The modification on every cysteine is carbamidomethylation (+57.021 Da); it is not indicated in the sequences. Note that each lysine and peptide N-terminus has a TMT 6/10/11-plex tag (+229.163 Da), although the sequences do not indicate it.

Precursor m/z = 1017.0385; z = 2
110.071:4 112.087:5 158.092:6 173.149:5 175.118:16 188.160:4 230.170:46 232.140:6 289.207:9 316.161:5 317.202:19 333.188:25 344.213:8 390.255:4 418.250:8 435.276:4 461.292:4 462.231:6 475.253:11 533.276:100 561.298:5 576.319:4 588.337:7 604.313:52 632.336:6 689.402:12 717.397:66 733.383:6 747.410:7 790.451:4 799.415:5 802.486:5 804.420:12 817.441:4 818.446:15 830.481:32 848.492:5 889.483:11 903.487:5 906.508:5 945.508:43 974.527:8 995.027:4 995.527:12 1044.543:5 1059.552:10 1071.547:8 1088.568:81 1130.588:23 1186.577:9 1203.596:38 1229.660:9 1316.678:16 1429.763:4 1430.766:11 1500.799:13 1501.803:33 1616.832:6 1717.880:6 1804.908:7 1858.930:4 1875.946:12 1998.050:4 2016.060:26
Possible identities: {"STDALLN[Deamidated]NAVATAVETGR": "confident, 99%"}
Modified residues: deamidation on N7
Formula: C82[13C]4H146N23[15N]O32
Share of listed intensity explained: 76%
Cleavages seen: 17 of 17
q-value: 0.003
Organism: Staphylococcus aureus
Measured neutral mass: 2032.062 Da
Order not fixed by the main ion series: none
Assignments:
110.071 4 n/a
112.087 5 imm. R-17
158.092 6 y1-17
173.149 5 n/a
175.118 16 y1
188.160 4 n/a
230.170 46 tag ion
232.140 6 y2
289.207 9 a1
316.161 5 y3-17
317.202 19 b1
333.188 25 y3
344.213 8 n/a
390.255 4 a2
418.250 8 b2
435.276 4 n/a
461.292 4 n/a
462.231 6 y4
475.253 11 n/a
533.276 100 b3
561.298 5 y5
576.319 4 a4
588.337 7 n/a
604.313 52 b4
632.336 6 y6
689.402 12 a5
717.397 66 b5
733.383 6 y7
747.410 7 n/a
790.451 4 n/a
799.415 5 y16-18^2
802.486 5 a6
804.420 12 y8
817.441 4 n/a
818.446 15 n/a
830.481 32 b6
848.492 5 n/a
889.483 11 n/a
903.487 5 y9
906.508 5 n/a
945.508 43 b7
974.527 8 y10
995.027 4 n/a
995.527 12 n/a
1044.543 5 n/a
1059.552 10 b8
1071.547 8 y11-17
1088.568 81 y11
1130.588 23 b9
1186.577 9 y12-17
1203.596 38 y12
1229.660 9 b10
1316.678 16 y13
1429.763 4 y14
1430.766 11 n/a
1500.799 13 y15
1501.803 33 n/a
1616.832 6 n/a
1717.880 6 n/a
1804.908 7 n/a
1858.930 4 n/a
1875.946 12 n/a
1998.050 4 n/a
2016.060 26 n/a

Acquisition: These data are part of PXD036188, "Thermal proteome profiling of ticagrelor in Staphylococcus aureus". Material from Staphylococcus aureus was analysed. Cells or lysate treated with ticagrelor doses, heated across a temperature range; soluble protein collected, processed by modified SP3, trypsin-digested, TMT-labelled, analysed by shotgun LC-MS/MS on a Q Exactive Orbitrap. The sample: tmt mix: ticagrelor doses and temperatures (2D thermal proteome profiling). Proteins were cut into peptides with trypsin. Acquisition was done on Q Exactive.